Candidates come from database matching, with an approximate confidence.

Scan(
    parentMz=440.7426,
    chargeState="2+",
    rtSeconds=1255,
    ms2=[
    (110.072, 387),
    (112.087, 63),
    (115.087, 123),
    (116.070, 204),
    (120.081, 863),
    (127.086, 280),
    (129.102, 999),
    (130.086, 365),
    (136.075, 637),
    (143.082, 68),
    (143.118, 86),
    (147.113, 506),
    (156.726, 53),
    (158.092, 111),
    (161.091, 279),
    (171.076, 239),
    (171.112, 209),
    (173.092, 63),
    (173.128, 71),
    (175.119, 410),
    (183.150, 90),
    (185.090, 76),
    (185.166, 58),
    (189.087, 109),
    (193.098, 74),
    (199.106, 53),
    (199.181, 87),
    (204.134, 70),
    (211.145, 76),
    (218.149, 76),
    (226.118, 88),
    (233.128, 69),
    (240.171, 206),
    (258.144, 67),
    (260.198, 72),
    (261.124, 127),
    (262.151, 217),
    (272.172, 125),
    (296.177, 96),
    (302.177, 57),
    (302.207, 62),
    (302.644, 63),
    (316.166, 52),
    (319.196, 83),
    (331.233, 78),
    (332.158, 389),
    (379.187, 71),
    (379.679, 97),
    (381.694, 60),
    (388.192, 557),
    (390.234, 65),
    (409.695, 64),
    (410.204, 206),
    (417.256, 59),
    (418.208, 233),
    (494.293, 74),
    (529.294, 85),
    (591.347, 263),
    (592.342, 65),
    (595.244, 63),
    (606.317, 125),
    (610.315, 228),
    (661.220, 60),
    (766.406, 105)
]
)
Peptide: TSTPYALK - 99%
Modified residues: none
Calculated monoisotopic mass: 879.4702 Da
Mass error: +0.5 ppm
Explained intensity: 37%
Bond coverage: 6 of 7
Species: Phaeodactylum tricornutum
Neutral mass: 879.471 Da
Order taken from the database: T1-S2
Annotated peaks:
| m/z | ion |
|---|---|
| 129.102 | y1-H2O |
| 136.075 | imm(Y) |
| 147.113 | y1 |
| 332.158 | internal-PYA |
| 130.086 | y1-NH3 |
| 161.091 | a2 |
| 591.347 | y5 |
| 171.076 | b2-H2O |
| 189.087 | b2 |
| 296.177 | y5++ |
| 331.233 | y3 |
| 494.293 | y4 |
| 260.198 | y2 |
Probable second peptide in the scan: LGVGYATAK, 2+, precursor 440.25. Ions: b2 171.112, y2 218.149, y3 319.196, y4 390.234, y6 610.315, y8 766.406

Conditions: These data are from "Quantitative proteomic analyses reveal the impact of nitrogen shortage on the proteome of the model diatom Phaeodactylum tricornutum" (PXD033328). This sample is of Phaeodactylum tricornutum origin. Sample details: strain: Pt1 CCMP2561; material: cells; time: 7 days. Protease used: trypsin. Fragmentation: HCD; instrument: Q Exactive HF.